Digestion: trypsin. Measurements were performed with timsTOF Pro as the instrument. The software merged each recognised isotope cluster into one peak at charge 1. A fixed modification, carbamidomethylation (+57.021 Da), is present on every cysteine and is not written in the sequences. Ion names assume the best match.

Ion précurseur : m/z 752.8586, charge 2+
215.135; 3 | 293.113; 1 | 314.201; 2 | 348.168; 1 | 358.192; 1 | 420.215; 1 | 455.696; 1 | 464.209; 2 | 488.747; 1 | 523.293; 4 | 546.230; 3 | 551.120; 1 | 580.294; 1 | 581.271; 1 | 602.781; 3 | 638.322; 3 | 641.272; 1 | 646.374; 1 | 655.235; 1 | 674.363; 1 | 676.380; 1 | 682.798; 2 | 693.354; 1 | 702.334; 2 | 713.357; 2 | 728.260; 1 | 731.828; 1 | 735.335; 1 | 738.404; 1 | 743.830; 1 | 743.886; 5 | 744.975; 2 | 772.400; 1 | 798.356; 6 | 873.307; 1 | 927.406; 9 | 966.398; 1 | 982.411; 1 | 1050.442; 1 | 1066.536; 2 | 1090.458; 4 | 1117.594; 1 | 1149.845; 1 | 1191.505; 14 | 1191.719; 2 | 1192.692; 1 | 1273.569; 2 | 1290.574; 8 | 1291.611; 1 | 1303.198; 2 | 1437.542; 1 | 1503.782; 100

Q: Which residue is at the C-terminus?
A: R = arginine.

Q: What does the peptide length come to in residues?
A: Residues: 12.

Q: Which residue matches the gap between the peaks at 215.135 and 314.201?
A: A gap of 99.066 fits valine (V), residue mass 99.068.

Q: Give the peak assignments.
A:
215.135,b2
314.201,b3
455.696,y7-NH3²⁺
464.209,y7²⁺
523.293,y4
638.322,y5
702.334,y11²⁺
798.356,y6
927.406,y7
982.411,b8
1090.458,y8
1191.505,y9
1273.569,y10-NH3
1290.574,y10

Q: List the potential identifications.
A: TLVTYECDKGYR
Reliability: 99%
Lower-ranked matches: n/a

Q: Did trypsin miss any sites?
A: Missed after K9; count 1.

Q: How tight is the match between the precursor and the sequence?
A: m/z (calc) = 752.8587; error = -0.1 ppm.

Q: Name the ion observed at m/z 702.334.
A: Ion: y11²⁺. m/z: 702.334. Corresponds to the last 11 residues (LVTYECDKGYR), charge 2+.